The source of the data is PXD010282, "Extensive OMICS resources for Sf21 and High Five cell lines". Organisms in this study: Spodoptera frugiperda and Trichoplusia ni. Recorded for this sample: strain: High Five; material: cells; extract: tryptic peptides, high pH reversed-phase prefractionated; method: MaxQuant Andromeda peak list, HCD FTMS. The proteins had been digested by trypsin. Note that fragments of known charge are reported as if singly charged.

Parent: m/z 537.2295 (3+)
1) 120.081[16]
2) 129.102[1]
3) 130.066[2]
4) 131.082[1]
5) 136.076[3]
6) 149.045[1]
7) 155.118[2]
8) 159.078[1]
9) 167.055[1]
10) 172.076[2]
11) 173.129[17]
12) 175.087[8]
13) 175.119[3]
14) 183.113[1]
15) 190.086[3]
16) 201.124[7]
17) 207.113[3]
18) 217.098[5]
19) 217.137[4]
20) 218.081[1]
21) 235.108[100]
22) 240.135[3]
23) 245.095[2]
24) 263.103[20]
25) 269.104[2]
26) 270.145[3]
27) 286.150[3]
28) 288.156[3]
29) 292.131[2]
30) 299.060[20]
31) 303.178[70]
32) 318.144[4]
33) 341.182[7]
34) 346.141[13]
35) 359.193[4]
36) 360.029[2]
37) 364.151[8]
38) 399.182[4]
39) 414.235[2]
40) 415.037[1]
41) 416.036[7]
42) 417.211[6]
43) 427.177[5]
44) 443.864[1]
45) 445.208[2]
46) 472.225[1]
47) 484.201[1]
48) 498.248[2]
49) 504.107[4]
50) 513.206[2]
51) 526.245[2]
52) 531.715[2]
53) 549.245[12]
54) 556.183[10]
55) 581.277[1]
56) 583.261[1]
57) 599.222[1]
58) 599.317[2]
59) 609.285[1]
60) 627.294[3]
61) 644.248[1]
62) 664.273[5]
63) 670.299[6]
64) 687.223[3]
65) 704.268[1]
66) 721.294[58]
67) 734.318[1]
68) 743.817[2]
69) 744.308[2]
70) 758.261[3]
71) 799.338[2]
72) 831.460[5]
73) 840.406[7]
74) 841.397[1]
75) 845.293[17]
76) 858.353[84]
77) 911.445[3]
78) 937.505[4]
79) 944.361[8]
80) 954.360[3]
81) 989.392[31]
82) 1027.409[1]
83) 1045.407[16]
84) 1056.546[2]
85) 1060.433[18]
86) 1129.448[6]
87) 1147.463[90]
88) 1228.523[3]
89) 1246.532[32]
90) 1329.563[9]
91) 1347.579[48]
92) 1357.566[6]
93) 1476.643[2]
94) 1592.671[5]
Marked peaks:
120.081 Imm-F
131.082 SA-CO internal
159.078 SA internal
173.129 TV-CO internal
175.119 y1
183.113 TV-H2O internal
201.124 TV internal
235.108 a2
245.095 b2-H2O
263.103 b2
270.145 TVS-H2O internal
286.150 y2-NH3
288.156 TVS internal
303.178 y2
346.141 b3-H2O
359.193 TVSA internal
364.151 b3
427.177 SAMH internal
445.208 b4-H2O
549.245 y4
664.273 y5
704.268 y6-NH3
721.294 y6
734.318 b7-H2O
858.353 y7
989.392 y8
1060.433 y9
1129.448 y10-H2O
1147.463 y10
1228.523 y11-H2O
1246.532 y11
1329.563 y12-H2O
1347.579 y12
1476.643 y13-H2O
Rank 1: DFTVSAMHGDMDQR
How sure: high
Elemental formula: C65H100N20O24S2
Theoretical neutral mass: 1608.6661 Da
Precursor mass error: +0.4 ppm
Explained intensity: 75%
Bond coverage: 11 of 13
Order not fixed by the main ion series: D1-F2, M11-D12